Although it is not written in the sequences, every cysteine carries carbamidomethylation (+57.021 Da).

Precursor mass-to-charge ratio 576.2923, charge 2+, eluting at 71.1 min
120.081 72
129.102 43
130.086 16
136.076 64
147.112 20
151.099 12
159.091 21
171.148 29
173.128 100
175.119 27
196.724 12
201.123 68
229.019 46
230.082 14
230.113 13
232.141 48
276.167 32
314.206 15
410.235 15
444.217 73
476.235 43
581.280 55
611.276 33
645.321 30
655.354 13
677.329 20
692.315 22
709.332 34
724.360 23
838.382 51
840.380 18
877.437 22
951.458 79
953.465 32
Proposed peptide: TVLEQHPDGR
Confidence: confident, 99%
Modified residues: none
Chemical formula: C48H78N16O17
Calculated monoisotopic mass: 1150.5731 Da
Precursor error: -2.6 ppm
Matched intensity: 51%
Cleavages seen: 7 of 9
Precursor neutral mass: 1150.570 Da
Cleavage: one end was not made by the enzyme
Stretches of unproven order: T1-V2, P7-D8
Assigned peaks:
mz,ion
175.119,y1
232.141,y2
444.217,y4
581.280,y5
709.332,y6
838.382,y7
951.458,y8
476.235,y8^2+
201.123,b2
314.206,b3
692.315,y6-NH3
173.128,a2

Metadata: Organism of origin: Homo sapiens. Conditions of this sample: material: frontal cortex; clinical group: Alzheimer's disease. Proteolytic enzyme: trypsin. Acquisition details: instrument Orbitrap Eclipse, fragmentation HCD.